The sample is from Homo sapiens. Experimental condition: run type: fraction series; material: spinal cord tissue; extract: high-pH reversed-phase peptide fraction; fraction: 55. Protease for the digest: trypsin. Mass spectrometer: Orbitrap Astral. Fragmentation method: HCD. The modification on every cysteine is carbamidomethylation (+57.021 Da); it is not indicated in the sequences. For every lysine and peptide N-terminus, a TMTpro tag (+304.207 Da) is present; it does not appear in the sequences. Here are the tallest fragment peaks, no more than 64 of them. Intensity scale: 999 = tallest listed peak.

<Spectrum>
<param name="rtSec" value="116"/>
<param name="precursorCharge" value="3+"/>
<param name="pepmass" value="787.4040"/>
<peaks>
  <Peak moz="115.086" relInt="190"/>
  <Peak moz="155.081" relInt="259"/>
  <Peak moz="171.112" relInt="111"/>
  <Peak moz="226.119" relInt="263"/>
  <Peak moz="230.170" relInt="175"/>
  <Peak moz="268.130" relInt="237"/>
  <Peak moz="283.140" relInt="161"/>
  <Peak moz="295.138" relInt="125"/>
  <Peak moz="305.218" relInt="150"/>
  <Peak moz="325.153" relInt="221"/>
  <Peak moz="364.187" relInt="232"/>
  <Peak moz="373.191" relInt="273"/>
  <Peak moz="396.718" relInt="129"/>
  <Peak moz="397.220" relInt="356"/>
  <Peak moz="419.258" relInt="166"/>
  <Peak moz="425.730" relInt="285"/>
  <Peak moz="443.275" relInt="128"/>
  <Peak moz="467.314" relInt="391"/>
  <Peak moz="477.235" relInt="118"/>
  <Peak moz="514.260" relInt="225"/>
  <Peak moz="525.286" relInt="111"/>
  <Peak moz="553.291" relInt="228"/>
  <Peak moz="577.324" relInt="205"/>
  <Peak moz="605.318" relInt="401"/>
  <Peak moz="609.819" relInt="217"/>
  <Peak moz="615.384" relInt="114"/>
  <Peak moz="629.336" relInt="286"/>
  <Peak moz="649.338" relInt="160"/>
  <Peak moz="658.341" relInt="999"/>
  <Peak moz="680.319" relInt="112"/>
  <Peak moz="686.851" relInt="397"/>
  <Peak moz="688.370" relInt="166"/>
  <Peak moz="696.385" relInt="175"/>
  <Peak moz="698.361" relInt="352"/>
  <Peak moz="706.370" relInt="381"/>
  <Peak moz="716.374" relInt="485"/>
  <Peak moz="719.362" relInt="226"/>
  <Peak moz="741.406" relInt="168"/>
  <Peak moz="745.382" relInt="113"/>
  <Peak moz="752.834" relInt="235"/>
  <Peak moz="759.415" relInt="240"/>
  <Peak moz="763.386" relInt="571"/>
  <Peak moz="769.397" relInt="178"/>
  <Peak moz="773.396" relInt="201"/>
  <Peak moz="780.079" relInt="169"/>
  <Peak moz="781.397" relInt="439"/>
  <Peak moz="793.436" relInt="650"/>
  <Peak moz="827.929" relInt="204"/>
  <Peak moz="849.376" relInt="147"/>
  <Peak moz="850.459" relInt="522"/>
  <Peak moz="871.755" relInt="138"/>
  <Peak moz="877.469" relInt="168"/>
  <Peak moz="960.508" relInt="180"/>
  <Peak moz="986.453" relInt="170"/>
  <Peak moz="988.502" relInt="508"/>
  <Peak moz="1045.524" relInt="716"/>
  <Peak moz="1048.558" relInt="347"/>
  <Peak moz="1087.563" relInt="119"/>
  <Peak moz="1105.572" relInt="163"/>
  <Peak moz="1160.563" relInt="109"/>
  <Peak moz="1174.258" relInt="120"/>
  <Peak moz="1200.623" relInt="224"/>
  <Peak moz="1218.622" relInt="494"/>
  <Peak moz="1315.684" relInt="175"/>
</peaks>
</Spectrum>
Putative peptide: NGETGPQGPP[+15.9949]GPTGP[+15.9949]GGDK
Match probability: 0.75
Alternative assignments: none of these 0.25
Neutral mass: 2359.190 Da
Fragment assignments: {"internal GP": 155.081, "internal PQ": 226.119, "internal GPP[+15.9949]": 268.130, "internal GPQ": 283.140, "internal GPP[+15.9949]G": 325.153, "y5^2": 397.220, "b1": 419.258, "y6^2": 425.730, "y9^2": 553.291, "a3": 577.324, "b3": 605.318, "y10^2": 609.819, "y11-H2O^2": 649.338, "y11^2": 658.341, "y12^2": 686.851, "b4-H2O": 688.370, "b4": 706.370, "b5-H2O": 745.382, "b5": 763.386, "p-H2O^3": 781.397, "y5": 793.436, "y15^2": 827.929, "y6": 850.459, "a7": 960.508, "b7": 988.502, "b8": 1045.524, "y8": 1048.558, "y9-H2O": 1087.563, "y9": 1105.572, "y10-H2O": 1200.623, "y10": 1218.622, "y11": 1315.684}